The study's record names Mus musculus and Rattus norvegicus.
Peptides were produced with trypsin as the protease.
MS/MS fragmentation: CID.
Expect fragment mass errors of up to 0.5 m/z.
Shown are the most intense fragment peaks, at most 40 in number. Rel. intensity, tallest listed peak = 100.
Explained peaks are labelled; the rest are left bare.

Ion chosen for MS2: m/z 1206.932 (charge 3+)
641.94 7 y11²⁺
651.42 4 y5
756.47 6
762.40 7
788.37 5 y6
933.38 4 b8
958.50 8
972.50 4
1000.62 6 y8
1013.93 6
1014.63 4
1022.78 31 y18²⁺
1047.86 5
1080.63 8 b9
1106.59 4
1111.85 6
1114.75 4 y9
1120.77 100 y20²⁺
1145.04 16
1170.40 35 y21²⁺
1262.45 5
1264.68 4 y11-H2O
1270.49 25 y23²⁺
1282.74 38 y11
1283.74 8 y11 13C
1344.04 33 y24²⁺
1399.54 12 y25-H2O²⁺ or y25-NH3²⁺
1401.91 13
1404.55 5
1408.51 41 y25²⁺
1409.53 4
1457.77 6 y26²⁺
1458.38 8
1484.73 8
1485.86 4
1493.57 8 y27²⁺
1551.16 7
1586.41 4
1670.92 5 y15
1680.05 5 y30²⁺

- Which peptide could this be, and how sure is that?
  IFEEDAVEFISVPVPEFADSDPANIVHDFNKK
ID confidence: 0.99

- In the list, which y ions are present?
  y5, y6, y8, y9, y11, y15, y18, y20, y21, y23, y24, y25, y26, y27 and y30.

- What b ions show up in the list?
  b8 and b9.

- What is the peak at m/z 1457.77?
  m/z 1457.77 is due to y26²⁺, that is, the last 26 residues (VEFISVPVPEFADSDPANIVHDFNKK), charge 2+.

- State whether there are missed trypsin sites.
  n = 1; after K31.